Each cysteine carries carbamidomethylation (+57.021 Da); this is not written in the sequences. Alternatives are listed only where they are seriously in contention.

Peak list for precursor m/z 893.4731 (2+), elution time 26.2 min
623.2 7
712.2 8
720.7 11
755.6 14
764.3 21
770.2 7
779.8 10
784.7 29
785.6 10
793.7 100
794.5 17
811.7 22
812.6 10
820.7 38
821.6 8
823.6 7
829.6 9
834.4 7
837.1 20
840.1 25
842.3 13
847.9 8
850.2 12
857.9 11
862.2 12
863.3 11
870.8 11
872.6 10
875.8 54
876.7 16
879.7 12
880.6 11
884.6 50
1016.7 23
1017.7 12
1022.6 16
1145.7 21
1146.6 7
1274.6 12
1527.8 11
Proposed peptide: LSPTIEEHDFQTKLK
Posterior probability: 0.99
Elemental formula: C80H128N20O26 | Calculated monoisotopic mass: 1784.9309 Da | Explained intensity: 53% | Bonds covered: 8 of 14 | Protein match: Translation initiation factor IF-3 (infC, P65139) | Taxon: Staphylococcus aureus | Precursor neutral mass: 1784.932 Da
Marked peaks:
879.7  y7+
1016.7  y8+
1145.7  y9+
1274.6  y10+
793.7  y13++
837.1  y14++
770.2  b7+
1022.6  b9+
820.7  b14++
784.7  y13-H2O++
623.2  b6-H2O+
764.3  y6+ or b13++
884.6  precursor-H2O++
1017.7  y8+ iso1
1146.6  y9+ iso1

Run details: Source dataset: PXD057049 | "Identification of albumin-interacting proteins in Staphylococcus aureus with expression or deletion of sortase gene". Source organism: Staphylococcus aureus. enzyme=trypsin. MS instrument: LTQ Orbitrap Elite | fragmentation: CID. Expect fragment mass errors of up to 0.5 m/z.